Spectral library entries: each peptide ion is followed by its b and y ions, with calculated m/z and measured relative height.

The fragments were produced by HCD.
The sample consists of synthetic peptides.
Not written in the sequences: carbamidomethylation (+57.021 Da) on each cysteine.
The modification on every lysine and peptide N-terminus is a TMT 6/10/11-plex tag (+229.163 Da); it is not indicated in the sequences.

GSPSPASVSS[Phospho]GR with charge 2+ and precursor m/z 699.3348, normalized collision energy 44
- 912.499[0.080] "b8"
- 813.430[0.390] "b7"
- 726.398[0.210] "b6"
- 558.308[0.740] "b4"
- 374.224[0.690] "b2"
- 287.192[0.390] "b1"
- 232.140[0.270] "y2"
- 175.119[1.000] "y1"

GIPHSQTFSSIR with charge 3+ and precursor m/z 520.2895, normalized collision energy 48
- 925.474[0.050] "y8"
- 838.442[0.020] "y7"
- 710.383[0.040] "y6"
- 634.387[0.020] "b4"
- 609.336[0.050] "y5"
- 497.328[0.050] "b3"
- 462.267[0.060] "y4"
- 425.243[0.010] "b6^2"
- 400.276[1.000] "b2"
- 375.235[0.030] "y3"
- 361.213[0.030] "b5^2"
- 317.697[0.060] "b4^2"
- 288.203[0.040] "y2"
- 287.192[0.290] "b1"
- 175.119[0.150] "y1"

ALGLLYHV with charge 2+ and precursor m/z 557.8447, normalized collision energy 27
- 860.544[1.000] "b6"
- 701.398[0.010] "y6"
- 697.481[0.580] "b5"
- 584.397[0.170] "b4"
- 531.293[0.030] "y4"
- 499.305[0.970] "b7^2"
- 471.313[0.030] "b3"
- 418.208[0.170] "y3"
- 414.291[0.020] "b2"
- 301.207[0.030] "b1"
- 255.145[0.810] "y2"

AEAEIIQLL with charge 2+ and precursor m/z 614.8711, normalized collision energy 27
- 984.556[0.420] "b7"
- 856.498[0.430] "b6"
- 743.414[1.000] "b5"
- 630.330[0.270] "b4"
- 501.287[0.010] "b3"
- 486.329[0.010] "y4"
- 430.250[0.010] "b2"
- 373.245[0.070] "y3"
- 245.186[0.310] "y2"
- 132.102[0.060] "y1"

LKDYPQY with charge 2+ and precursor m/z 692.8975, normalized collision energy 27
- 1042.541[0.083] "y6"
- 978.602[0.333] "b4"
- 815.539[0.650] "b3"
- 700.512[0.050] "b2"
- 602.361[1.000] "b6^2"
- 570.256[0.283] "y4"
- 538.331[0.233] "b5^2"
- 489.805[0.550] "b4^2"
- 407.193[0.317] "y3"
- 343.254[0.050] "b1"
- 310.140[0.033] "y2"

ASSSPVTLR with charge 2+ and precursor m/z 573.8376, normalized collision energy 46
- 859.472[0.040] "b7"
- 846.468[0.090] "y8"
- 759.436[0.090] "y7"
- 758.425[0.150] "b6"
- 672.404[0.050] "y6"
- 659.356[0.020] "b5"
- 585.372[0.120] "y5"
- 562.303[0.980] "b4"
- 488.319[0.020] "y4"
- 475.271[0.310] "b3"
- 389.251[0.080] "y3"
- 388.239[0.150] "b2"
- 301.207[0.210] "b1"
- 288.203[0.090] "y2"
- 175.119[1.000] "y1"

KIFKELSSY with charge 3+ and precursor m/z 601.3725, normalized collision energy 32
- 1215.682[0.540] "y8"
- 1102.598[0.784] "y7"
- 955.530[0.513] "y6"
- 811.018[0.513] "b8^2"
- 767.502[0.865] "b7^2"
- 723.986[0.919] "b6^2"
- 667.444[1.000] "b5^2"
- 602.923[0.432] "b4^2"
- 587.428[0.297] "b1"
- 424.294[0.486] "b3^2"
- 356.145[0.135] "y3"
- 350.760[0.675] "b2^2"
- 294.218[0.757] "b1^2"
- 269.113[0.621] "y2"
- 182.081[0.648] "y1"

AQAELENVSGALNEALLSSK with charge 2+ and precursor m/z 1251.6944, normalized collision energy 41
- 1418.805[0.020] "y12"
- 1412.758[0.020] "b12"
- 1331.773[0.020] "y11"
- 1299.674[0.060] "b11"
- 1274.752[0.010] "y10"
- 1228.637[0.040] "b10"
- 1203.715[0.030] "y9"
- 1171.616[0.060] "b9"
- 1090.631[0.050] "y8"
- 1084.584[0.130] "b8"
- 985.515[0.410] "b7"
- 976.588[0.050] "y7"
- 871.472[0.400] "b6"
- 847.545[0.140] "y6"
- 776.508[0.170] "y5"
- 742.430[0.410] "b5"
- 663.424[0.310] "y4"
- 629.346[1.000] "b4"
- 550.340[0.550] "y3"
- 500.303[0.450] "b3"
- 463.308[0.360] "y2"
- 429.266[0.780] "b2"
- 376.276[0.320] "y1"
- 301.207[0.540] "b1"